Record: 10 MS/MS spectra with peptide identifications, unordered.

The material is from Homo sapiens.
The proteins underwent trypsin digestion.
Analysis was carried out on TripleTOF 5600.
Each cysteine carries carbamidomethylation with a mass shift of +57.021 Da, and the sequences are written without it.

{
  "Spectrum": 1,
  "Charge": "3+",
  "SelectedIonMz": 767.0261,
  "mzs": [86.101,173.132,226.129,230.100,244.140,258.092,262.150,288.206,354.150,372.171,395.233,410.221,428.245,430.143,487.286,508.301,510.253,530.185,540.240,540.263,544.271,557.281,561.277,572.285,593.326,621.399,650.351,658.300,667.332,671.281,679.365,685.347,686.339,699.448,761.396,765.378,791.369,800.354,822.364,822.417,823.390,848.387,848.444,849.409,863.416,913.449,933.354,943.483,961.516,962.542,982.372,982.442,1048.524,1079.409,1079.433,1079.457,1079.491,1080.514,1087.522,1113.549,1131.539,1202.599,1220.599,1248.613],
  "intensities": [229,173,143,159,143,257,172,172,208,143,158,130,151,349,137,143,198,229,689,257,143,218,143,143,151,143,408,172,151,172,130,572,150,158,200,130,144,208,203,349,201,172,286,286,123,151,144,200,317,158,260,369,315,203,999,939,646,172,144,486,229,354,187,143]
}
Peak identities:
ion	m/z
y5	593.326
y6	650.351
y7	765.378
y9	982.442
y10	1079.491
y10++	540.240
b5	572.285
b7	848.444
b8	961.516
b11-H2O	1202.599
internal PCGD	430.143
Peptide call: TVSFHLYISTAPCGDGALFDK (confidence 0.90)
Precursor mass error: -18.5 ppm; Order taken from the database: T1-H5, L6-Y7, S9-A11, C13-G14, A17-K21

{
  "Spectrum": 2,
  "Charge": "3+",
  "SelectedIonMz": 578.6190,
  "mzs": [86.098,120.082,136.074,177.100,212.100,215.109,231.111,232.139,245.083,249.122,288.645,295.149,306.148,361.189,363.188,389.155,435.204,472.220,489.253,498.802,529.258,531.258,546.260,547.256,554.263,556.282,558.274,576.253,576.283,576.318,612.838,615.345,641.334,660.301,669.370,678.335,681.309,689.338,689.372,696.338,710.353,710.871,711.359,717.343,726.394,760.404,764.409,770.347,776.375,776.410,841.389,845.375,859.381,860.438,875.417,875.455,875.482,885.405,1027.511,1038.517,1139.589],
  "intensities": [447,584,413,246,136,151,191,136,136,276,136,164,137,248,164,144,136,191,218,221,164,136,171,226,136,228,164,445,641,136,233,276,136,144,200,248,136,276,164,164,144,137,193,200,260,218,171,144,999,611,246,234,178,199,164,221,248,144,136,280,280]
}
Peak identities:
ion	m/z
y2	232.139
y3	361.189
y5	576.283
y5++	288.645
y7	776.375
y8	875.455
y9	1038.517
y10	1139.589
y12++	717.343
b7	696.338
y4-NH3	472.220
y5-H2O	558.274
b3-H2O	212.100
b7-H2O	678.335
b8-H2O	841.389
internal FT-H2O	231.111
internal FT	249.122
internal SAF	306.148
immonium L/I	86.098
immonium F	120.082
immonium Y	136.074
Peptide call: AASAFFTYVSLSQEGR (confidence 0.99)
Precursor mass error: -4.0 ppm; Order taken from the database: A1-A4, S10-L11, S12-Q13, G15-R16

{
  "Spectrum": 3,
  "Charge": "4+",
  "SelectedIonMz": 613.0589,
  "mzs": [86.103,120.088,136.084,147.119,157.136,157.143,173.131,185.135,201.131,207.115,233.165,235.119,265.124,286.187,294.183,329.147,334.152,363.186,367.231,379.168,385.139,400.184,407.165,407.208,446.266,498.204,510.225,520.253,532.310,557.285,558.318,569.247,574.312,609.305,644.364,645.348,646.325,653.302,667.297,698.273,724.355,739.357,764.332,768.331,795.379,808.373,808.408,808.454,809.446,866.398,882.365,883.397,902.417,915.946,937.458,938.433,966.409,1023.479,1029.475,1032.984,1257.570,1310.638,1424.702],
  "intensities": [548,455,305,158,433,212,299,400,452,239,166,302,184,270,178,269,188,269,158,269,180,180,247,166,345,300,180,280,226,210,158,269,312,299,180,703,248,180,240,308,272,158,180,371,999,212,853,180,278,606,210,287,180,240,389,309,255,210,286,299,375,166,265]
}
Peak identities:
ion	m/z
y4	446.266
y5	574.312
y6	645.348
y7	808.408
y8	937.458
y12	1424.702
y16++	915.946
y18++	1032.984
b5	532.310
y5-NH3	557.285
b4-H2O	367.231
a2	157.136
internal PDGH	407.165
Peptide call: AITVFSPDGHLFQVEYAQEAVK (confidence 0.90)
Precursor mass error: -10.6 ppm; Order taken from the database: A1-V4, P7-H10, L11-V14, E19-K22

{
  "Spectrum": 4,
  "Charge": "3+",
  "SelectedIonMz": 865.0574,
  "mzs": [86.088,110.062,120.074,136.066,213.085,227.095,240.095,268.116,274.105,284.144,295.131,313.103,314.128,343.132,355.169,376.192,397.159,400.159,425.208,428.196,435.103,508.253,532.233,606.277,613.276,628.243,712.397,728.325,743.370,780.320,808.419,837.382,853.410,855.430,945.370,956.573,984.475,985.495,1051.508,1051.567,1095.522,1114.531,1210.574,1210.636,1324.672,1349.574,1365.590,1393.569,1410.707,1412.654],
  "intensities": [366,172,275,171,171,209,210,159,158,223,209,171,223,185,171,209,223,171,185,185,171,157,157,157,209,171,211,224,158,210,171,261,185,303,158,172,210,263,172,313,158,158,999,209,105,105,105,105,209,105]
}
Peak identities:
ion	m/z
y6	855.430
y7	984.475
y9	1210.574
y11	1410.707
b3	435.103
y8-H2O	1095.522
b11-H2O	1365.590
Peptide call: NCCLTLCNFSIPEELEFQYR (confidence 0.90)
Precursor mass error: +2.2 ppm; Order taken from the database: N1-C3, L4-F9, S10-I11, P12-E13, L15-R20

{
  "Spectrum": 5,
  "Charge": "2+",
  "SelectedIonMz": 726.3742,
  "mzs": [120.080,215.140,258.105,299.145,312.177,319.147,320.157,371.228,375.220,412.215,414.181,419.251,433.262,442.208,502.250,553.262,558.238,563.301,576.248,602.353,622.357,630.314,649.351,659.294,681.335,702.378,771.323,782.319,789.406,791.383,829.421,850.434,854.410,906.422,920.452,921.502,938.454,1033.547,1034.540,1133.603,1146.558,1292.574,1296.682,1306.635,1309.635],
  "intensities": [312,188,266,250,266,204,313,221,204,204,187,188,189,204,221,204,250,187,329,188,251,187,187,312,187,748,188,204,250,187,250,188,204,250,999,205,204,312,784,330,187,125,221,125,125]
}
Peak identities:
ion	m/z
y6	702.378
y7	789.406
y8	920.452
y9	1033.547
b3	320.157
Peptide call: GVYVLMSGLDLER (confidence 0.90)
Precursor mass error: -10.4 ppm; Order taken from the database: G1-Y3, G8-R13

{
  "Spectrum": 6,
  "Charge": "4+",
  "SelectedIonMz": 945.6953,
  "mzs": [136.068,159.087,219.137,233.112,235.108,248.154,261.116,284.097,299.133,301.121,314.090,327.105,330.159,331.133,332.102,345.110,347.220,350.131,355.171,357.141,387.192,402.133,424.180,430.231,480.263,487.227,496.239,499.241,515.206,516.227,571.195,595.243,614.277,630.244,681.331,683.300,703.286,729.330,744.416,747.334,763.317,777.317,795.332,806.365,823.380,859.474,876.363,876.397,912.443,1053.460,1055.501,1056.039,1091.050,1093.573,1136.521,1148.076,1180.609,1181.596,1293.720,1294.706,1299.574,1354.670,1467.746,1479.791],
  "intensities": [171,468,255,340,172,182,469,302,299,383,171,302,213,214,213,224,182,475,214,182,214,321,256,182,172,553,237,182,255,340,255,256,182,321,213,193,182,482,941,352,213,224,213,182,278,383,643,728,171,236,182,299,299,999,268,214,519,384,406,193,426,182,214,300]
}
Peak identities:
ion	m/z
y7	744.416
y8	859.474
y8++	430.231
y10	1093.573
y11	1180.609
y13	1479.791
y20++	1091.050
y21++	1148.076
b7	763.317
b8	876.397
b10	1136.521
b11	1299.574
Peptide call: VFDPSCGLPYYWNADTDLVSWLSPHDPNSVVTK (confidence 0.90)
Precursor mass error: -2.5 ppm; Order taken from the database: V1-G7, P9-Y10, A14-S20, W21-L22, P24-H25, P27-K33

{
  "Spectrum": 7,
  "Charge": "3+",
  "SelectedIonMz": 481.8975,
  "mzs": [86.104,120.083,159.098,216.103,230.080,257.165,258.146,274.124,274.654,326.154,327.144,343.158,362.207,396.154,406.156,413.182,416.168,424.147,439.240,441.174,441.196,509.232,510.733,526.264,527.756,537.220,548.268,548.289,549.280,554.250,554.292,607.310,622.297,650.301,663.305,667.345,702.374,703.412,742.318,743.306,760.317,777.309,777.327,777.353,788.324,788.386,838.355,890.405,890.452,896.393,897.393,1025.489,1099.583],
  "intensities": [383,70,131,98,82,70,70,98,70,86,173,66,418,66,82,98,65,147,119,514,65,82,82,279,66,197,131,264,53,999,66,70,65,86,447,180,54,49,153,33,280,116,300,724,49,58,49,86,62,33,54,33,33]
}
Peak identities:
ion	m/z
y3	362.207
y4	548.289
y5	663.305
y6	777.353
y7	890.452
b4	441.174
b5	554.250
b6	667.345
b8	896.393
y2-NH3	258.146
y6-NH3	760.317
y10-H2O++	607.310
b4-NH3	424.147
b5-NH3	537.220
a4	413.182
a5	526.264
internal ND	230.080
Peptide call: DPNNLLNDWSQK (confidence 0.90)
Precursor mass error: -5.8 ppm; Order taken from the database: D1-N4, S10-K12

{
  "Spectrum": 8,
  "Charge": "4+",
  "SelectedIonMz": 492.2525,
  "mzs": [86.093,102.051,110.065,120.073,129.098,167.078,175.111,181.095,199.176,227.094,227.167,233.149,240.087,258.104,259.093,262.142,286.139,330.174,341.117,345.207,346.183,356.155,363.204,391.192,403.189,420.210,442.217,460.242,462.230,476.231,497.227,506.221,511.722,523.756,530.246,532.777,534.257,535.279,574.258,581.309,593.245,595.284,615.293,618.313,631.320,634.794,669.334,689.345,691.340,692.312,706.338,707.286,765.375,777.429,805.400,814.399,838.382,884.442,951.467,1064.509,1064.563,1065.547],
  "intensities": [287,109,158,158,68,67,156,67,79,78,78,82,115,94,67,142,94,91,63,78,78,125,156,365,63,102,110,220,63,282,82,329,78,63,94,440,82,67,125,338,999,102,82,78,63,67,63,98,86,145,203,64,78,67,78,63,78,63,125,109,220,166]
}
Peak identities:
ion	m/z
y3	391.192
y4	506.221
y5	593.245
y6	706.338
y7	805.400
y16+++	618.313
b8	951.467
b8++	476.231
b9	1064.563
b9++	532.777
b10++	581.309
y8-H2O	884.442
Peptide call: LLHSFHSELPVLSDSER (confidence 0.99)
Precursor mass error: -7.5 ppm; Order taken from the database: L2-E8, S15-R17

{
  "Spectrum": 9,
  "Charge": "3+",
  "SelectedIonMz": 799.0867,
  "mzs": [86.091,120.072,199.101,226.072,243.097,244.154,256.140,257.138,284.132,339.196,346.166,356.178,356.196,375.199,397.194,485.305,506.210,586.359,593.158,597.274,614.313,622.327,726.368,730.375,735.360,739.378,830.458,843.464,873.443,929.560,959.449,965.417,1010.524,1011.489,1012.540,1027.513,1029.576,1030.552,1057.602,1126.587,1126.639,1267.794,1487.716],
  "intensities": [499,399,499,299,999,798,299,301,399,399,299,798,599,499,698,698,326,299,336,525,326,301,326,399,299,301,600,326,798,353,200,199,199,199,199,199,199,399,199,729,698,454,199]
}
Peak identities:
ion	m/z
y3	375.199
y6	730.375
y7	843.464
y9	1126.587
b3	356.196
b6	726.368
b7	873.443
b9	1027.513
y8-NH3	1012.540
Peptide call: NQLIEQFPGIEPWLNQIMPK (confidence 0.90)
Precursor mass error: -1.0 ppm; Order taken from the database: N1-L3, I4-Q6, P8-G9, I10-E11, P12-W13, N15-I17, M18-K20

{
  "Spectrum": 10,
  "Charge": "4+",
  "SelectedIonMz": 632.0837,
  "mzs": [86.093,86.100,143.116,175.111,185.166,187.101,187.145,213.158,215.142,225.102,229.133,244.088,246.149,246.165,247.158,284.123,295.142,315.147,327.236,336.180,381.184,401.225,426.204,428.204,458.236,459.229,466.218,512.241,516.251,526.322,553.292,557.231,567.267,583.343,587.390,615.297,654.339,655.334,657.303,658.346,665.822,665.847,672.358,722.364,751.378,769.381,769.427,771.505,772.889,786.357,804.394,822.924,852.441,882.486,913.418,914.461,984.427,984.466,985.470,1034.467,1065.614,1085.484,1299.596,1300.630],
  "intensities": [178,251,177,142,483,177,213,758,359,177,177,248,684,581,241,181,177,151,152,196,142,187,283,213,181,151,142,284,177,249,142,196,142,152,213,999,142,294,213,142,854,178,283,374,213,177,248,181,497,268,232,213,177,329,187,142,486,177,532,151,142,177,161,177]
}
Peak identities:
ion	m/z
y4	458.236
y6++	336.180
y10++	516.251
y12++	615.297
y13++	665.822
y14++	722.364
y15++	772.889
b2	213.158
b5	526.322
b6	583.343
b9	882.486
y2-NH3	229.133
y6-NH3	654.339
y8-H2O++	428.204
y9-NH3	913.418
y13-NH3++	657.303
a2	185.166
internal PDA	284.123
Peptide call: VLLEAGEGLVTITPTTGSDGRPDAR (confidence 0.90)
Precursor mass error: -3.0 ppm; Order taken from the database: V1-L2, L3-A5, E7-L9, P14-T15, T16-D19, G20-R21, P22-R25